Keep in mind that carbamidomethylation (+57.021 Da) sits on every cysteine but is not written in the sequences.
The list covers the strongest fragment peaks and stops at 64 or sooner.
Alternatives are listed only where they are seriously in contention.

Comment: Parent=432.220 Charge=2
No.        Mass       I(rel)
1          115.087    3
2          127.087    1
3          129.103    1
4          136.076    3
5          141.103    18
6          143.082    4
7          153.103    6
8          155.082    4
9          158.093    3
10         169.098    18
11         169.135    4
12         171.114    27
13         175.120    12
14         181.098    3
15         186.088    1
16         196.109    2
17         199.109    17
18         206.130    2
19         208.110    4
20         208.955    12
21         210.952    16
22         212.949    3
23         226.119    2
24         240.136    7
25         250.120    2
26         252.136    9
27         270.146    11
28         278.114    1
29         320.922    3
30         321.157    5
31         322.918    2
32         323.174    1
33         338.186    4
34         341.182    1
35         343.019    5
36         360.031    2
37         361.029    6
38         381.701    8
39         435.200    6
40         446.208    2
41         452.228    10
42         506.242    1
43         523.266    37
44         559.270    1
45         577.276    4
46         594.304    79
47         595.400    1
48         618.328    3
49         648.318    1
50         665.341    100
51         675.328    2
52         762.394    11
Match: TPAAANYR
Reliability: highly likely
Elemental formula: C37H58N12O12
Intensity explained: 83%
Residues whose order the peaks leave open: none
Explained peaks:
* 115.09 = int(AA-28)
* 136.08 = imm(Y)
* 141.10 = int(PA-28)
* 143.08 = int(AA)
* 158.09 = y(1)-17
* 169.10 = int(PA)
* 171.11 = a(2)
* 175.12 = y(1)
* 181.10 = b(2)-18
* 186.09 = int(AN)
* 199.11 = b(2)
* 240.14 = int(PAA)
* 250.12 = int(NY-28)
* 252.14 = b(3)-18
* 270.15 = b(3)
* 278.11 = int(NY)
* 321.16 = y(2)-17
* 323.17 = b(4)-18
* 338.19 = y(2)
* 341.18 = b(4)
* 381.70 = y(7)^2+
* 435.20 = y(3)-17
* 452.23 = y(3)
* 506.24 = y(4)-17
* 523.27 = y(4)
* 577.28 = y(5)-17
* 594.30 = y(5)
* 648.32 = y(6)-17
* 665.34 = y(6)
* 762.39 = y(7)

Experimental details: Origin (species): Homo sapiens. Fragmented using HCD.